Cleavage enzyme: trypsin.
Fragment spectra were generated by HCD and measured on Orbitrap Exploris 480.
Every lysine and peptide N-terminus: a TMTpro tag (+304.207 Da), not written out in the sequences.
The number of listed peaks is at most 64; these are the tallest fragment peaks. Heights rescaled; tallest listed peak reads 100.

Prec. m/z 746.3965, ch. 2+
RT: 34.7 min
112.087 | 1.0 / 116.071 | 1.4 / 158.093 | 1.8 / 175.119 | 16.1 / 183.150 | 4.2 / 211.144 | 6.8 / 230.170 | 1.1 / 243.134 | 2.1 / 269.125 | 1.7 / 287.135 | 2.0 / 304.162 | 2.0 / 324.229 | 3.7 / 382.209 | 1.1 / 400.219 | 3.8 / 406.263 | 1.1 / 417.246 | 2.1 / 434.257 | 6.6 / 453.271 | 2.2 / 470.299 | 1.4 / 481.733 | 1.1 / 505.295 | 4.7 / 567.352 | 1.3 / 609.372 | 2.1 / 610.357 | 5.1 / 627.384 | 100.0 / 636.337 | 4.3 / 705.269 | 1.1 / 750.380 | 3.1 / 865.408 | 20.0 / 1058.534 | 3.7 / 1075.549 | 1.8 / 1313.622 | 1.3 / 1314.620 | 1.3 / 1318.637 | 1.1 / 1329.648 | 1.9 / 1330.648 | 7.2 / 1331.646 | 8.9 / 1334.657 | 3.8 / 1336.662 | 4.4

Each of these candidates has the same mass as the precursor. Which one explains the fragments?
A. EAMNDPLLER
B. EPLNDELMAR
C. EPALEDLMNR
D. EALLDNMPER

A fits best.

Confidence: confident
Annotated peaks: [(112.087, "imm R-NH3"), (158.093, "y1-NH3"), (175.119, "y1"), (183.150, "internal-PL-CO"), (211.144, "internal-PL"), (243.134, "internal-LE"), (287.135, "y2-NH3"), (304.162, "y2"), (324.229, "internal-PLL"), (400.219, "y3-NH3"), (406.263, "a1"), (417.246, "y3"), (434.257, "b1"), (453.271, "internal-PLLE"), (505.295, "b2"), (609.372, "y5-H2O"), (610.357, "y5-NH3"), (627.384, "y5"), (636.337, "b3"), (750.380, "b4"), (865.408, "b5"), (1058.534, "y9"), (1075.549, "b7")]